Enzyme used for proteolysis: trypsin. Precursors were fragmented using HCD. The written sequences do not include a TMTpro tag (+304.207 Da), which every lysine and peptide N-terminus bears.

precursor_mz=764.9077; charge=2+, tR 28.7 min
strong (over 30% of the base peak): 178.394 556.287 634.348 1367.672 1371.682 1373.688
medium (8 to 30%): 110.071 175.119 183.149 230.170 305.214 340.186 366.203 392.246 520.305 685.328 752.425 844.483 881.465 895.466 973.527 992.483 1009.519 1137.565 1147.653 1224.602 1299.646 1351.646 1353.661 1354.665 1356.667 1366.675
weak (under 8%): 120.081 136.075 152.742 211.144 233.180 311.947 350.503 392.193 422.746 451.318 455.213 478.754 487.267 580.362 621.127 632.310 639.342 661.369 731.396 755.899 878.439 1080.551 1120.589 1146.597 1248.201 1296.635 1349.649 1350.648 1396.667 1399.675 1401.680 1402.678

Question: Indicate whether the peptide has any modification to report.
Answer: None to report.

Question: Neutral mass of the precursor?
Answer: The m/z less the proton mass (1.00728), all multiplied by 2, is 1527.801 Da.

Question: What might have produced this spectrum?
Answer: SGANPLEFYAR
Conf.: secure

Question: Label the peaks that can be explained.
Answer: 120.081 F immonium, 136.075 Y immonium, 175.119 y1, 305.214 whole tag, 340.186 internal PLE, 392.193 y3-NH3, 392.246 b1, 520.305 b3, 556.287 y4, 634.348 b4, 685.328 y5, 731.396 b5, 755.899 precursor-H2O++, 844.483 b6, 878.439 y7-NH3, 895.466 y7, 973.527 b7, 992.483 y8-NH3, 1009.519 y8, 1080.551 y9, 1120.589 b8, 1137.565 y10

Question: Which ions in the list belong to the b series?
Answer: b1, b3, b4, b5, b6, b7 and b8.

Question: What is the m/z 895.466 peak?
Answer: m/z 895.466 corresponds to y7, i.e. the last 7 residues (PLEFYAR), charge 1+.